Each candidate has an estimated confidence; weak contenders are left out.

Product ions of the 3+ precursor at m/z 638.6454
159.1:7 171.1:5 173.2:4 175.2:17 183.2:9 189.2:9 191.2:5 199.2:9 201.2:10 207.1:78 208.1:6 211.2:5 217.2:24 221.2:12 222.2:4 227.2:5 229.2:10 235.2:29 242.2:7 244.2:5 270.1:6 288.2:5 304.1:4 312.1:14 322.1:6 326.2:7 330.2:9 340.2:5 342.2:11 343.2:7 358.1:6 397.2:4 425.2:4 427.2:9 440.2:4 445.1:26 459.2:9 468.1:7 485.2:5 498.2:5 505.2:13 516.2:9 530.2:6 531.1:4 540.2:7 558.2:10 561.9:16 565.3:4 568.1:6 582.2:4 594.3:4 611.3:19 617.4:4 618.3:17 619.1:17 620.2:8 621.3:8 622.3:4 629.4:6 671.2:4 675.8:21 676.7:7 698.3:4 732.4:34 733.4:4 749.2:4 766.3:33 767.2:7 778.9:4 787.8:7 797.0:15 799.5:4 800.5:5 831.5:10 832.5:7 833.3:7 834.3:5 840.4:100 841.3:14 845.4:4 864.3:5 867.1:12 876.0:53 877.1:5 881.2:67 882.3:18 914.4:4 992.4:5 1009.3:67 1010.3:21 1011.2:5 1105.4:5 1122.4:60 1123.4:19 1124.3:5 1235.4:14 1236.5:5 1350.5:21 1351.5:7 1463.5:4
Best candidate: YASELDILKDFC(cam)FHR, 99%
PTMs: carbamidomethylation on C12 | Explained intensity: 55% | Neutral mass: 1912.914 Da | Order not shown by the fragments: none
Matched peaks:
175.2  y1
312.1  y2
459.2  y3
619.1  y4
766.3  y5
881.2  y6
1009.3  y7
505.2  y7^2
1122.4  y8
561.9  y8^2
1235.4  y9
618.3  y9^2
1350.5  y10
675.8  y10^2
1463.5  y11
732.4  y11^2
797.0  y12^2
840.4  y13^2
876.0  y14^2
322.1  b3
749.2  y5-NH3
992.4  y7-NH3
1105.4  y8-NH3
831.5  y13-H2O^2
620.2  y4 iso1
767.2  y5 iso1
882.3  y6 iso1
1010.3  y7 iso1
1123.4  y8 iso1
1236.5  y9 iso1
1351.5  y10 iso1

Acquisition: Organism of origin: Plasmodium berghei anka. Formaldehyde-fixed parasites lysed in RIPA, anti-HA magnetic bead immunoprecipitation, on-bead urea reduction/alkylation and trypsin digestion, C18 desalting; nanoLC-ESI-MS/MS DDA on Q Exactive Plus or Orbitrap Fusion Lumos, 90 min C18 gradient. Conditions of this sample: strain: ANKA; extract: anti-HA co-immunoprecipitation. Fragment tolerance: 0.5 m/z.